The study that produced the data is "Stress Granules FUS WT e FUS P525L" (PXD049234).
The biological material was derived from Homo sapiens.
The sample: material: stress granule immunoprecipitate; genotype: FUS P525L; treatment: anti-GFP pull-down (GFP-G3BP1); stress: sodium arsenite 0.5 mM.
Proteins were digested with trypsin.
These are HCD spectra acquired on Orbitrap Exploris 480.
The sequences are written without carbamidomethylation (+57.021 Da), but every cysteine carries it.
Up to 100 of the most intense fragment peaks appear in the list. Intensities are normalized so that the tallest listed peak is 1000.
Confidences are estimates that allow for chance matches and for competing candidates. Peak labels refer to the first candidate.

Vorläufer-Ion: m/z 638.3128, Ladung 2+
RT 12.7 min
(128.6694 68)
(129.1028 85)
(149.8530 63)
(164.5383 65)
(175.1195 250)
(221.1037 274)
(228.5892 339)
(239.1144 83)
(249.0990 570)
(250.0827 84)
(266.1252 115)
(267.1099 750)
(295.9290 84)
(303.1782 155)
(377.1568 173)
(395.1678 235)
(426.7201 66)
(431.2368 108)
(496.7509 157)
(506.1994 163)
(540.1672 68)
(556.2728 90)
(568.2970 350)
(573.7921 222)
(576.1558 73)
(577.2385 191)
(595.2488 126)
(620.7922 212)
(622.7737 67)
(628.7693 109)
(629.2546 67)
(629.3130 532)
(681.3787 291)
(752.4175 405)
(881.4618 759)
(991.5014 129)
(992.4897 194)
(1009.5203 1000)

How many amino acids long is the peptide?
Residue count: 10.

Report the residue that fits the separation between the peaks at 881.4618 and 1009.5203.
The spacing of 128.0585 matches glutamine (Q), whose residue mass is 128.0586.

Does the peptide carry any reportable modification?
Negative.

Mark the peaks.
175.1195 = y1 | 239.1144 = a2 | 249.0990 = b2-H2O | 266.1252 = internal HQ | 267.1099 = b2 | 303.1782 = y2 | 377.1568 = b3-H2O | 395.1678 = b3 | 431.2368 = y3 | 496.7509 = y8-NH3^2 | 506.1994 = b4-H2O | 568.2970 = y4 | 573.7921 = y9^2 | 577.2385 = b5-H2O | 595.2488 = b5 | 629.3130 = precursor-H2O^2 | 681.3787 = y5 | 752.4175 = y6 | 881.4618 = y7 | 991.5014 = y8-H2O | 992.4897 = y8-NH3 | 1009.5203 = y8

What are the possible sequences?
EHQEALHQQR
Estimated probability: 0.99
Next best: none

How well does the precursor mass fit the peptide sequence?
That is an error of -0.4 ppm, since the calculated m/z is 638.3131.

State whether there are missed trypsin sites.
None.